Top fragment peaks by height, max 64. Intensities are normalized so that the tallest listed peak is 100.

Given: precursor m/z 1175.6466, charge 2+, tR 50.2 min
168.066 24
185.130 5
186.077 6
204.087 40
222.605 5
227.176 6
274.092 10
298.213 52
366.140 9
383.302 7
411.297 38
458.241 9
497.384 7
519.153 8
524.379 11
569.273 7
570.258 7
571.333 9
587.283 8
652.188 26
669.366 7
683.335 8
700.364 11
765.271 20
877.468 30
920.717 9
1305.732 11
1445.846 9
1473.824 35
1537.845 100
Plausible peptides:
- ISSQGNLIPARPAPAPPLYSSLT 60%
- another sequence or form 40%
Measured neutral mass: 2349.279 Da
Matched peaks:
  227.18 int(LI)
  569.27 b6-H2O
  570.26 b6-NH3
  587.28 b6
  683.34 b7-NH3
  700.36 b7
  877.47 y8
  1305.73 b13
  1473.82 b15
  1537.85 y15

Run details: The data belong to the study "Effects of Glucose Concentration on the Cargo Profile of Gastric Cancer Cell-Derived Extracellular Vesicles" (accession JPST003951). Organism of origin: Mus musculus. Conditions of this sample: strain: GAN-KP gastric cancer cells; material: extracellular vesicles from conditioned medium. Cleaved with trypsin. These spectra were measured on Q Exactive.